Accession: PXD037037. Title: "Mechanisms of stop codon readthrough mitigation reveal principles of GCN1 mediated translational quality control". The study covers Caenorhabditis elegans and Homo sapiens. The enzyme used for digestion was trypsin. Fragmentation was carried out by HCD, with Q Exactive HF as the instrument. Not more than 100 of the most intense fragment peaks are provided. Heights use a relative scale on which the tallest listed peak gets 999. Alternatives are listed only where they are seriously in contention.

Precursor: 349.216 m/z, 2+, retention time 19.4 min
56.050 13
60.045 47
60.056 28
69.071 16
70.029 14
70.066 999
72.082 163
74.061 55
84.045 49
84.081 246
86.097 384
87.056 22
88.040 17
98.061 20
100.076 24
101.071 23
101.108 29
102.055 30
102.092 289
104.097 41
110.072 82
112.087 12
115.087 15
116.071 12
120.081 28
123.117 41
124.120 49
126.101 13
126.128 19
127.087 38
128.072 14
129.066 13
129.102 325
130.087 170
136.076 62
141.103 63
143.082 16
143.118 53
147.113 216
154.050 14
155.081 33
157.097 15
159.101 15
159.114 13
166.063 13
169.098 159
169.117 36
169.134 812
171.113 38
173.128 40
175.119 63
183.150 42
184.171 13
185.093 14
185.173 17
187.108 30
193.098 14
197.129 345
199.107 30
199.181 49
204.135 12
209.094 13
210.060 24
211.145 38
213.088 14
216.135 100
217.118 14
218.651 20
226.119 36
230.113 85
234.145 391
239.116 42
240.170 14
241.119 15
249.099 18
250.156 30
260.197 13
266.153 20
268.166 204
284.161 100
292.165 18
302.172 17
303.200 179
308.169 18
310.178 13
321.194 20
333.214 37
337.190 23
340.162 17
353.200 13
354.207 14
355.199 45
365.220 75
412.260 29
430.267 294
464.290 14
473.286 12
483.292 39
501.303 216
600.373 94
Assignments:
60.045 imm(S)
70.066 imm(P)
72.082 imm(V)
84.081 imm(K-NH3)
101.108 imm(K)
129.102 y(1)-H2O
130.087 y(1)-NH3
141.103 internal AP-CO
143.118 internal VA-CO
147.113 y(1)
159.114 internal VS-CO
169.098 internal AP
169.134 a(2)
171.113 internal VA
187.108 internal VS
197.129 b(2)
216.135 y(2)-H2O
217.118 y(2)-NH3
234.145 y(2)
240.170 a(3)
250.156 b(3)-H2O
266.153 internal PVS-H2O
268.166 b(3)
284.161 internal PVS
333.214 y(3)
355.199 internal APVS
365.220 b(4)
412.260 y(4)-H2O
430.267 y(4)
464.290 b(5)
483.292 y(5)-H2O
501.303 y(5)
600.373 y(6)
Hits:
- PVAPVSK - 99%
Elemental formula: C32H56N8O9
Intensity explained: 68%
Cleavages seen: 6 of 6
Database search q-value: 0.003
Source protein: Nucleolar protein 16 (CELE_F49E2.5, A0A4V0IKJ7)
Position in protein: 812-818
Species: Caenorhabditis elegans